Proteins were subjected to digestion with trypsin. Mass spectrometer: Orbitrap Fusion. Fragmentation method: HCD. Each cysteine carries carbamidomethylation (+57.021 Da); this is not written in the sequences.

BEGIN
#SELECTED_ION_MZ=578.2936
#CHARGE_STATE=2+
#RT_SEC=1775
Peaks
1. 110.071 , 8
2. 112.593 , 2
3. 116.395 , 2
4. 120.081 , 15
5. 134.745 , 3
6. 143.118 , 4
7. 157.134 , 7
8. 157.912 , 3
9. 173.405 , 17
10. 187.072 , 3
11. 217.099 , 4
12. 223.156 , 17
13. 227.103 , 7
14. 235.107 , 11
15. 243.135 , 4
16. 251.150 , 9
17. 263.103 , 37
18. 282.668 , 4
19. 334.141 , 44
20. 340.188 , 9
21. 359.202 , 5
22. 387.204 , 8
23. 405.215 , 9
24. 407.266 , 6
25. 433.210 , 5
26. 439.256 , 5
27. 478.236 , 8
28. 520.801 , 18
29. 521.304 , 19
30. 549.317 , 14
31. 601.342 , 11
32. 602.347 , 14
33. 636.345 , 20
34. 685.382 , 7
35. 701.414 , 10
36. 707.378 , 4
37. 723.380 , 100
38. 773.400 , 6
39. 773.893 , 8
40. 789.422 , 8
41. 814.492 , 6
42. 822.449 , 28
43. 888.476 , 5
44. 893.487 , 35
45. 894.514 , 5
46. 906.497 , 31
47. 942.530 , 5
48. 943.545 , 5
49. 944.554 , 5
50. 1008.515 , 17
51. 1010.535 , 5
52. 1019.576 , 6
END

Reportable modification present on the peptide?
Nope.

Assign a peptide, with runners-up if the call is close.
FDAVSSGFAVR (prob. 0.99)

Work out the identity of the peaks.
  549.317 y5
  636.345 y6
  723.380 y7
  822.449 y8
  893.487 y9
  1008.515 y10
  263.103 b2
  334.141 b3
  433.210 b4
  235.107 a2
  405.215 a4
  187.072 int DA
  120.081 immonium F